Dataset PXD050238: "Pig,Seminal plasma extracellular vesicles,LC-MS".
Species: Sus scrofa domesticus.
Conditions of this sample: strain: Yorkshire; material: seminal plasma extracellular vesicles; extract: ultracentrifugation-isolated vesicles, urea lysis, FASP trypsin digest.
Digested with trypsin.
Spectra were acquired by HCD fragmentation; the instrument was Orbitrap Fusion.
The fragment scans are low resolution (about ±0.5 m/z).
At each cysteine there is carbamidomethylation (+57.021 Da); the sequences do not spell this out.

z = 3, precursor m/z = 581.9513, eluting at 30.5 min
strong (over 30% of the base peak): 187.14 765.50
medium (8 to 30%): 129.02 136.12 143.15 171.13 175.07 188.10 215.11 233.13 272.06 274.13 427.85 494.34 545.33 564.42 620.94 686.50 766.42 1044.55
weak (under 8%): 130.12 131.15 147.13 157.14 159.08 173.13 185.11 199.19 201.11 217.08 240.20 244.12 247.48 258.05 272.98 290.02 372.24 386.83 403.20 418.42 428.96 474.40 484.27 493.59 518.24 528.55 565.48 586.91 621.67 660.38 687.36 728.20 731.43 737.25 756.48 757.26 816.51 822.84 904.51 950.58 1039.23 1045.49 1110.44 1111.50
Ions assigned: 175.07 is y1; 494.34 is y3; 427.85 is y7^2+; 564.42 is y10^2+; 620.94 is y11^2+; 686.50 is y12^2+; 765.50 is y14^2+; 215.11 is b2; 272.06 is b3; 187.14 is a2; 244.12 is a3; 136.12 is immonium Y
Match: TLGTMIASDTSGDYRR - 0.99
Chemical formula: C71H118N22O27S
Error: +3.6 ppm
Bonds covered: 8 of 15
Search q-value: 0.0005
Source protein: Annexin (ANXA7, A0A8D1H0T0)
Position in protein: 543-558
Neutral mass: 1742.832 Da
Stretches of unproven order: T1-L2, A7-D9, T10-D13, Y14-R15